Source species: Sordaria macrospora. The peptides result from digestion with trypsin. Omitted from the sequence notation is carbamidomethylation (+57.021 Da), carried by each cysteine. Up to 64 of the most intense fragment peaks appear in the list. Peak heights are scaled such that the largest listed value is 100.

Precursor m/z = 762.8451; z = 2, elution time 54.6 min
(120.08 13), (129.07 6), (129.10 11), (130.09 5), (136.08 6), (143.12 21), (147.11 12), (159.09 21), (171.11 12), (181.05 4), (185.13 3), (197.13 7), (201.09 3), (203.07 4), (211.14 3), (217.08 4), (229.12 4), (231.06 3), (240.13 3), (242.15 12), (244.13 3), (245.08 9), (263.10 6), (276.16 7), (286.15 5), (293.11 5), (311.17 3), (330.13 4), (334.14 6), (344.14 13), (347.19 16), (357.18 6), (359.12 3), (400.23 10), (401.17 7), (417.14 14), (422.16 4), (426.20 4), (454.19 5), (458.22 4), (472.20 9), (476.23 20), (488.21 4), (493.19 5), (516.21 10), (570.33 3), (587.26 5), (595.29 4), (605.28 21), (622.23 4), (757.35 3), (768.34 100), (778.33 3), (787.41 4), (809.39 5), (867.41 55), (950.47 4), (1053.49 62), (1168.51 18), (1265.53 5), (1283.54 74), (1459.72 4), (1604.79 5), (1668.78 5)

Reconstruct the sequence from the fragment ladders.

The neutral mass calculated from the precursor m/z 762.8451 and charge 2+ is 1523.676 Da.

With water plus a proton (19.018) as the starting point, the y ladder from the C-terminus reads:
y1 147.11: +128.09 = K
y2 276.16: +129.05 = E
y3 347.19: +71.03 = A
y4 476.23: +129.04 = E
y5 605.28: +129.05 = E
y6 768.34: +163.06 = Y
y7 867.41: +99.07 = V
y8 1053.49: +186.08 = W
y9 1168.51: +115.02 = D
y10 1283.54: +115.03 = a gap consistent with D
Difference between MH+ and the last y ion: 241.14 = a gap consistent with L/I + Q

b fragments, read from the N-terminus, starting with one proton (1.007):
b 129.07: +128.06 = a gap consistent with Q, or A + G
b 242.15: +113.08 = L/I
b 357.18: +115.03 = a gap consistent with D
b 472.20: +115.02 = D
b 757.35: +285.15 = a gap consistent with E + R, or V + W

That gives (128.06 Da)L(115.03 Da)DWVYEEAEK; these steps do not settle the rest. Mass does not tell L from I, so L stands for either.

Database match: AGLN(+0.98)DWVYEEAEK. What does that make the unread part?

128.06 = AG (calculated 128.059)
115.03 = N(+0.98) (calculated 115.027)
Whole peptide: calculated 1523.678 Da, measured 1523.676.

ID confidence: secure, 99%
Ion assignments: 129.07 = b2 | 129.10 = y1-H2O | 130.09 = y1-NH3 | 136.08 = immonium Y | 143.12 = GL-CO internal | 147.11 = y1 | 159.09 = immonium W | 171.11 = GL internal | 201.09 = EA internal | 203.07 = N(+0.98)D-CO internal | 229.12 = LN(+0.98) internal | 231.06 = N(+0.98)D internal | 242.15 = b3 | 276.16 = y2 | 293.11 = YE internal | 330.13 = EEA internal | 344.14 = LN(+0.98)D internal | 347.19 = y3 | 357.18 = b4 | 401.17 = GLN(+0.98)D internal | 417.14 = N(+0.98)DW internal | 422.16 = YEE internal | 454.19 = b5-H2O | 458.22 = y4-H2O | 472.20 = b5 | 476.23 = y4 | 493.19 = YEEA internal | 516.21 = N(+0.98)DWV internal | 587.26 = y5-H2O | 605.28 = y5 | 757.35 = b7 | 768.34 = y6 | 867.41 = y7 | 1053.49 = y8 | 1168.51 = y9 | 1265.53 = y10-H2O | 1283.54 = y10